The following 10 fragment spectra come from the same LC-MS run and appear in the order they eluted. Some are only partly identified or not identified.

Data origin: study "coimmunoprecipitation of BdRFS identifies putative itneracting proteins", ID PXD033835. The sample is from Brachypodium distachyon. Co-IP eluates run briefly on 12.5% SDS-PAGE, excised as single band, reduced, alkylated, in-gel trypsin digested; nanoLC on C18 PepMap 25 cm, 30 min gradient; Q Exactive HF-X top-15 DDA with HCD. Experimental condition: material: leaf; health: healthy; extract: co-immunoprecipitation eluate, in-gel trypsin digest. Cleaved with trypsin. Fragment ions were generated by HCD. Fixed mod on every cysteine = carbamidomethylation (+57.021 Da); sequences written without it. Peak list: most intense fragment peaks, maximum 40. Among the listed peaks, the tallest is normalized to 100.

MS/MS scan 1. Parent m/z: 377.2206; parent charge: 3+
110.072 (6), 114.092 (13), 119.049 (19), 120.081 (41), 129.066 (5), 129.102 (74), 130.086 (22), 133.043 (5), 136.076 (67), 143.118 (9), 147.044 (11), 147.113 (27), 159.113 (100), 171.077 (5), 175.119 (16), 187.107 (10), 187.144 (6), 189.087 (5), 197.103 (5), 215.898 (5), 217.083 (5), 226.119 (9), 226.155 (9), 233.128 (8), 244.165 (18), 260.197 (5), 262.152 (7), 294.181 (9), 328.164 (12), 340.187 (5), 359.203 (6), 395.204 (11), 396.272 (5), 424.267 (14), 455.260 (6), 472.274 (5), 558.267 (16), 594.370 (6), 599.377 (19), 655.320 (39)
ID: SVTDKPT[+27.9949]LIK - 85%
Theoretical neutral mass: 1128.6390 Da
Residues the ladder does not order: S1-V2, T3-K5, P6-T7
Annotation:
- y1, 147.11
- y2, 260.20
- y3++, 187.14
- y5, 599.38
- y8++, 472.27
- b2, 187.11
- y1-H2O, 129.10
- y1-NH3, 130.09
- a2, 159.11
- int PT[+27.9949]L, 340.19

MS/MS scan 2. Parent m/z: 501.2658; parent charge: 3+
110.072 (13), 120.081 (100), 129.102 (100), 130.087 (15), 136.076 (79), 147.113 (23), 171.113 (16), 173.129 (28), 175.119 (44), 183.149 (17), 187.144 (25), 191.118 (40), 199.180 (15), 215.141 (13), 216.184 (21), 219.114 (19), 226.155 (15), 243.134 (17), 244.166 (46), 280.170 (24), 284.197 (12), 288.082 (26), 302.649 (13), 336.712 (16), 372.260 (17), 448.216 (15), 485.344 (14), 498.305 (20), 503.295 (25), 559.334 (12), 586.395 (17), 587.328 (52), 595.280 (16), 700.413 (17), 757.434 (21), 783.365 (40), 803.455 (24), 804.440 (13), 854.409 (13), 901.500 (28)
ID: ITN[+0.9840]GDVPETIEGKK - 65%
Annotation:
- y1, 147.11
- y7, 804.44
- y8, 901.50
- b2, 215.14
- y1-H2O, 129.10
- y1-NH3, 130.09
- a2, 187.14

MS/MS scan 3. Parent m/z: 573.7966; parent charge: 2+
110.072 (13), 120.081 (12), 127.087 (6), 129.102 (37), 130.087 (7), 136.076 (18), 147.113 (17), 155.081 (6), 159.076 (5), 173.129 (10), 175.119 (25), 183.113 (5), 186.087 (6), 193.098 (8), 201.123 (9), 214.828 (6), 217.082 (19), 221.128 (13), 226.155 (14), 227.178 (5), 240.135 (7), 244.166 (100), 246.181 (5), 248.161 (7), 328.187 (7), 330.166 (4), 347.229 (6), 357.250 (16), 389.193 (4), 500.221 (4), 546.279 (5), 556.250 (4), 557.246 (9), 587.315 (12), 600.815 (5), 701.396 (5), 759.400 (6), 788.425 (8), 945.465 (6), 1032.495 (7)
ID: ISADATPDLSR via the M+1 peak - 99%
Theoretical neutral mass: 1144.5724 Da
Residues the ladder does not order: A3-D4, A5-T6, P7-S10
Annotation:
- y1, 175.12
- y5, 587.32
- y7, 759.40
- y9, 945.47
- y10, 1032.50
- b2, 201.12
- b2-H2O, 183.11
- a2, 173.13
- a3, 244.17

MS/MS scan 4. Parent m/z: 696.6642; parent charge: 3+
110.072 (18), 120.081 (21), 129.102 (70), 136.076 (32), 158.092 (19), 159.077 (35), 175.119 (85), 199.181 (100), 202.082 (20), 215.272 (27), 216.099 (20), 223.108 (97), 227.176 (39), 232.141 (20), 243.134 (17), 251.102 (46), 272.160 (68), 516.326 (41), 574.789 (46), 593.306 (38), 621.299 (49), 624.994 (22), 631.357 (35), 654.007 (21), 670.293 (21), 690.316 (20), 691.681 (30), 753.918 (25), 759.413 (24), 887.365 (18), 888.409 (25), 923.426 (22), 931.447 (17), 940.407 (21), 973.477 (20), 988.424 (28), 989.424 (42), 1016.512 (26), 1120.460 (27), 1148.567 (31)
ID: SYMDSLKDPGTSGKPYS[+27.9949]AR - 25%; else SYMDSLKDPGTS[+27.9949]GKPYSAR - 5%
Annotation for the first candidate:
- y1, 175.12
- y5, 621.30
- y11, 1148.57
- y11++, 574.79
- b2, 251.10
- b8, 940.41
- b13++, 670.29
- y1-NH3, 158.09
- a2, 223.11
- Y immonium, 136.08

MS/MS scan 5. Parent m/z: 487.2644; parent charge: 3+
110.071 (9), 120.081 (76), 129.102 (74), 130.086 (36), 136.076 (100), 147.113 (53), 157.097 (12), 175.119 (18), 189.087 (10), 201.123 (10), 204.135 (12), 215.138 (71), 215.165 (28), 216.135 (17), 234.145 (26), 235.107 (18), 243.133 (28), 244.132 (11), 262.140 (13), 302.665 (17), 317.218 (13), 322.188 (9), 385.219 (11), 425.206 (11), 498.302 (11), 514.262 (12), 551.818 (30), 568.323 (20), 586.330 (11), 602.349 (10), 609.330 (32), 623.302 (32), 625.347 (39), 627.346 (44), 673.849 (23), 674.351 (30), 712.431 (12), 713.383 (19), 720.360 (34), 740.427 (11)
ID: LEDLRIPPTYS[+27.9949]K - 80%; else LEDLRIPPT[+27.9949]YSK - 5%
Annotation for the first candidate:
- y1, 147.11
- y2, 262.14
- y3, 425.21
- y5, 623.30
- y6, 720.36
- y9++, 551.82
- y10++, 609.33
- y11++, 673.85
- b2, 243.13
- b5, 627.35
- b6, 740.43
- y1-H2O, 129.10
- y1-NH3, 130.09
- y2-H2O, 244.13
- a2, 215.14
- a6, 712.43
- int DLR, 385.22
- int DLRI, 498.30
- int EDLR, 514.26
- Y immonium, 136.08
- y11++ isotope, 674.35

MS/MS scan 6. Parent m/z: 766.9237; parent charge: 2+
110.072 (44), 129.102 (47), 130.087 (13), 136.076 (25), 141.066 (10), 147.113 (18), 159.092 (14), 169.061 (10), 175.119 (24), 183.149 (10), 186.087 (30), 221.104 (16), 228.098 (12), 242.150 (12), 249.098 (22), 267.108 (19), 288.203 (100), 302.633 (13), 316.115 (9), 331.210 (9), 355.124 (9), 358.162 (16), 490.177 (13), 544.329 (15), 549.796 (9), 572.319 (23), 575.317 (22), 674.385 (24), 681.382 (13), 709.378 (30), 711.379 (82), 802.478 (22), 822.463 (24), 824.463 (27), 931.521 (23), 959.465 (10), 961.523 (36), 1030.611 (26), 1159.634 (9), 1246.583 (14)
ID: none found

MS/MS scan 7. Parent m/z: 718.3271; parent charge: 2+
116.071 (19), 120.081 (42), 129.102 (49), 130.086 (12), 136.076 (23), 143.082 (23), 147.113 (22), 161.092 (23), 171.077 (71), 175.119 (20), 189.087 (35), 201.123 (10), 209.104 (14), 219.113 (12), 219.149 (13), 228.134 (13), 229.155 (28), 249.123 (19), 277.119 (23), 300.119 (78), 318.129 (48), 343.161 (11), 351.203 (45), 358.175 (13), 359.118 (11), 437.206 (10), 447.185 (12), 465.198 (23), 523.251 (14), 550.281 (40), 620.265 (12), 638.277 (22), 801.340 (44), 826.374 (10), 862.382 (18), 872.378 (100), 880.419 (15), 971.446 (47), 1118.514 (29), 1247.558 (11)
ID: STEFVAYS[+27.9949]GDGFK - 90%
Theoretical neutral mass: 1434.6303 Da
Residues the ladder does not order: S1-T2, G9-D10, G11-F12
Annotation:
- y1, 147.11
- y3, 351.20
- y5, 523.25
- y6, 638.28
- y7, 801.34
- y8, 872.38
- y9, 971.45
- y10, 1118.51
- y11, 1247.56
- b2, 189.09
- b3, 318.13
- b4, 465.20
- y1-H2O, 129.10
- y1-NH3, 130.09
- y6-H2O, 620.27
- b2-H2O, 171.08
- b3-H2O, 300.12
- b4-H2O, 447.19
- a2, 161.09
- a4, 437.21
- int EF-CO, 249.12
- int EF, 277.12
- F immonium, 120.08
- Y immonium, 136.08

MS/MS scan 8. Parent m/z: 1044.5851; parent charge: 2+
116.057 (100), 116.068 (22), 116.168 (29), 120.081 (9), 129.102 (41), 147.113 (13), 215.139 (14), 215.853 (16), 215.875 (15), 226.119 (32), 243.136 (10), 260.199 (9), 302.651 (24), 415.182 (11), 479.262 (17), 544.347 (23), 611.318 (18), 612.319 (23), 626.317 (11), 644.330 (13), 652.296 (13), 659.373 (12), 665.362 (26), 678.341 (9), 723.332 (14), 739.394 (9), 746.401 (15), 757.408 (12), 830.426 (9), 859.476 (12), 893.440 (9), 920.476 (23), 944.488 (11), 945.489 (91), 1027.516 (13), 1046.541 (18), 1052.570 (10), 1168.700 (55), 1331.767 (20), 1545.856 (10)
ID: IEGDKTLYPVLLSN[+0.9840]GNLIK - 98%
Theoretical neutral mass: 2087.1514 Da
Residues the ladder does not order: I1-E2, G3-D4, K5-T6, P9-L11, G15-L17
Annotation:
- y1, 147.11
- y2, 260.20
- y5, 544.35
- y6, 659.37
- y7, 746.40
- y8, 859.48
- y11, 1168.70
- y12, 1331.77
- b2, 243.14
- b4, 415.18
- b6, 644.33
- b7, 757.41
- b8, 920.48
- y1-H2O, 129.10
- b6-H2O, 626.32
- b7-H2O, 739.39
- a2, 215.14

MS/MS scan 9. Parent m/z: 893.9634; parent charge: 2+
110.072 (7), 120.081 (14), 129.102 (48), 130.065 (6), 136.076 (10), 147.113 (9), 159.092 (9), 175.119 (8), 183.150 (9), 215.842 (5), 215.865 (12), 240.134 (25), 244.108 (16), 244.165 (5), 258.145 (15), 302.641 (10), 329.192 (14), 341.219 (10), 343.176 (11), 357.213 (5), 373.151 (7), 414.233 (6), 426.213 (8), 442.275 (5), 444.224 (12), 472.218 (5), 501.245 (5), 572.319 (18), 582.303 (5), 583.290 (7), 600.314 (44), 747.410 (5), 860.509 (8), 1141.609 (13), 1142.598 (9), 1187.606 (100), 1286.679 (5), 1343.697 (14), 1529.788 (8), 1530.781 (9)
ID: no peptide assigned

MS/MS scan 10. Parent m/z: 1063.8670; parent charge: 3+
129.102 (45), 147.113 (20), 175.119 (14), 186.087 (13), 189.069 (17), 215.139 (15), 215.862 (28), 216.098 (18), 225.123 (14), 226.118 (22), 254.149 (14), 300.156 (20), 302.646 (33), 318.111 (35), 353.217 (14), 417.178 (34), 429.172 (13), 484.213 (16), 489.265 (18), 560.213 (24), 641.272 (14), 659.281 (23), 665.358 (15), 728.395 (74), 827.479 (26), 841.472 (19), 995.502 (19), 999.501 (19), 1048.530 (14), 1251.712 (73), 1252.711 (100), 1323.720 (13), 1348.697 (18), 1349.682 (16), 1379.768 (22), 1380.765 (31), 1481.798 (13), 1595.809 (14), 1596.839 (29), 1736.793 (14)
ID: DAGGAGMVLANTAAN[+0.9840]GQELVADAHLLPAAGVGEK - 60%; else DAGGAGMVLANTAANGQ[+0.9840]ELVADAHLLPAAGVGEK - 10%; else DAGGAGMVLAN[+0.9840]TAANGQELVADAHLLPAAGVGEK - 5%
Annotation for the first candidate:
- y1, 147.11
- y5, 489.27
- y8, 728.40
- y9, 841.47
- y20++, 995.50
- b6, 429.17
- b7, 560.21
- b8, 659.28
- y1-H2O, 129.10
- b8-H2O, 641.27
- a3, 216.10
- int AGG, 186.09
- int LPAA, 353.22